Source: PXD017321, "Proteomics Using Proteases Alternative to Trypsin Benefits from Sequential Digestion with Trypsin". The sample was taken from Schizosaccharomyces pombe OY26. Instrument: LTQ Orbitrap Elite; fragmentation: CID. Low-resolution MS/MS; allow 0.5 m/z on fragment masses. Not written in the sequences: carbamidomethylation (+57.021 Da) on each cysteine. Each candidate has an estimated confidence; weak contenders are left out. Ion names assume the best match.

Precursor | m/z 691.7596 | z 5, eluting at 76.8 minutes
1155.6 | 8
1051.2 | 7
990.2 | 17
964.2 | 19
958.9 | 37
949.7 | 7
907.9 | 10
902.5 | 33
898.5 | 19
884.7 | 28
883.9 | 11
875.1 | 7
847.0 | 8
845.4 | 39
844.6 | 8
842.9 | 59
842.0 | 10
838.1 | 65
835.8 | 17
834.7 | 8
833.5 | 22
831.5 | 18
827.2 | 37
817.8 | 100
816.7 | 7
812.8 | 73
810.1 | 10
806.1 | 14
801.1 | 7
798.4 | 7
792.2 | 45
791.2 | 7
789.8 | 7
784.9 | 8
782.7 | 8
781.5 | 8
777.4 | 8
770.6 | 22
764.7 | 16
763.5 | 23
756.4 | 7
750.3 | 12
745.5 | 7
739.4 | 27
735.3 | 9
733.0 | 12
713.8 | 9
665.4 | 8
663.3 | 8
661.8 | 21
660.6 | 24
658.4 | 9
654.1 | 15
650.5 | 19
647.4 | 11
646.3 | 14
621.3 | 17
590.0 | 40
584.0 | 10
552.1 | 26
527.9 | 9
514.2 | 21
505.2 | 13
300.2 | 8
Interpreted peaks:
  590.0 b15+++
  845.4 y15++
  958.9 y17++
  827.2 b14++
  660.6 b17+++
  763.5 b7
  770.6 b13++ or b20+++
  990.2 b17++
  646.3 b6-H2O
  883.9 b15++
  847.0 b22+++
  300.2 b3
  784.9 y20+++
  1155.6 b20++
  875.1 b15-H2O++
  745.5 b7-H2O
First choice: DAIVKHVPKDHLWLNPDCGLKTRGWPETTA
ID confidence: 99%
Molecular formula: C155H240N44O44S
Mass error: +0.0 ppm
Share of listed intensity explained: 26%
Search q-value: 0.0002
Protein: Probable 5-methyltetrahydropteroyltriglutamate--homocysteine methyltransferase (met26, Q9UT19)
Position in protein: 718-747
Organism: Schizosaccharomyces pombe
Neutral mass: 3453.762 Da
Stretches of unproven order: D1-I3, V4-V7, P8-D10, H11-W13, P16-D17, C18-L20, K21-T22, R23-A30